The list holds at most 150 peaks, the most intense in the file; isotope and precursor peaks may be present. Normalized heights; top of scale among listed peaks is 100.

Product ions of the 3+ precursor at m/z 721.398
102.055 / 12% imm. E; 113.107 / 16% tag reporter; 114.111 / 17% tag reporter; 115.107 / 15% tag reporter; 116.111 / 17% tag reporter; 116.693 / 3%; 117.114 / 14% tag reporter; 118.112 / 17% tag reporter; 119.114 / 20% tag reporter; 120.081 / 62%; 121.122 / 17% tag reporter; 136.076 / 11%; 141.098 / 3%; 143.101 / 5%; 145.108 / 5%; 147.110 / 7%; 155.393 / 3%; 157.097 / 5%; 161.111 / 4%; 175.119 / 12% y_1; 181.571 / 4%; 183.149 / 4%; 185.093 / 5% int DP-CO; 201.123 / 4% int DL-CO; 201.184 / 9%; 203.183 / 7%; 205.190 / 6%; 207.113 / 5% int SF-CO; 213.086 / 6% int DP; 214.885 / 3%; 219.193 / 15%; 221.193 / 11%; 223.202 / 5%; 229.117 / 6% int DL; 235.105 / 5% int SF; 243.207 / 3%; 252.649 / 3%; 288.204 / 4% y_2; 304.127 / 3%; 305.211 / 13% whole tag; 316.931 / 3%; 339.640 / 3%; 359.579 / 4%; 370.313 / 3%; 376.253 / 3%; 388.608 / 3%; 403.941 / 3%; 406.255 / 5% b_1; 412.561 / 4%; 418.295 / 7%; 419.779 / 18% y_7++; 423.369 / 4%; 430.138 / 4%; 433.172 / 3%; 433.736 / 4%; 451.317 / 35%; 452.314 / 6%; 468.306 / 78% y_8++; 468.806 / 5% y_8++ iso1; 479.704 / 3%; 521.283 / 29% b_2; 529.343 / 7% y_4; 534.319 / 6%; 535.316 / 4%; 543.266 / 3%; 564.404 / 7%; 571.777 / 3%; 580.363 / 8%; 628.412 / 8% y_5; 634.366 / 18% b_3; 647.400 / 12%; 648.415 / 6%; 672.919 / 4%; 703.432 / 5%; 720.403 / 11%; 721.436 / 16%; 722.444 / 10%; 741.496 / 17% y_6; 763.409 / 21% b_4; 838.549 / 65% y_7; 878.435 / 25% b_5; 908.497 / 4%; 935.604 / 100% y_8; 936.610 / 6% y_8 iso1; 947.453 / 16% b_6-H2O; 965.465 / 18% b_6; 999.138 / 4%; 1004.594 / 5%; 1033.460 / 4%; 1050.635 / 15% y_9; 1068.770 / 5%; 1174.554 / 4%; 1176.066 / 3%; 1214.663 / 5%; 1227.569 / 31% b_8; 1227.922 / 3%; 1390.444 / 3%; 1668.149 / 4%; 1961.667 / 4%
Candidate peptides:
1) [+304.2054]-TDLEDSFDPPLVQILR: 99%
Modifications: an iTRAQ 8-plex tag on the N-terminus
Molecular formula: C90[13C]7H156N23[15N]O31
Share of listed intensity explained: 62%
Taxon: Phaeodactylum tricornutum
Measured neutral mass: 2161.172 Da

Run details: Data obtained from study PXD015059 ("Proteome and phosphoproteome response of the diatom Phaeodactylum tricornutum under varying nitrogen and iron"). Organism: Phaeodactylum tricornutum. Sample details: material: cells. Protease for the digest: trypsin. These spectra were measured on LTQ Orbitrap Velos.